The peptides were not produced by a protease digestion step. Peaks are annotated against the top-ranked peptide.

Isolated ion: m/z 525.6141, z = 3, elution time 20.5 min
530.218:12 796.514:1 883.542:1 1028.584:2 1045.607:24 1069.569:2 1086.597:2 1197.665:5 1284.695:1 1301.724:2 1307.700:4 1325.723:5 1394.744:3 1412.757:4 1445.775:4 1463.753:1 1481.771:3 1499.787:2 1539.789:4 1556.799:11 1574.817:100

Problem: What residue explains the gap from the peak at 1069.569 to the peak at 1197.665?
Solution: The gap equals 128.096 and corresponds to lysine (K), which has a residue mass of 128.095.

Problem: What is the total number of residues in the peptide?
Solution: Length: 14 residues.

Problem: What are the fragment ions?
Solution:
ion	m/z
y10	1045.607
y13	1445.775
b4	530.218
b9	1069.569
b10	1197.665
b11	1325.723
b12	1412.757
b13	1499.787
y10-NH3	1028.584
b12-H2O	1394.744
b13-H2O	1481.771
prec	1574.817

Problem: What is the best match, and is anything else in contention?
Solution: EERDKRLAAKQSSG, 99%

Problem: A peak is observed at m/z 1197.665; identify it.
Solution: m/z 1197.665 corresponds to b10, i.e. the first 10 residues (EERDKRLAAK), charge 1+.

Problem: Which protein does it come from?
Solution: Small ribosomal subunit protein eS4 (RPS4, P79103), residues 250 to 263 (other genes whose proteins hold it: 4).

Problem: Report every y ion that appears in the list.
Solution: y10 and y13.

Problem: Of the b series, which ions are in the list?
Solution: b4, b9, b10, b11, b12 and b13.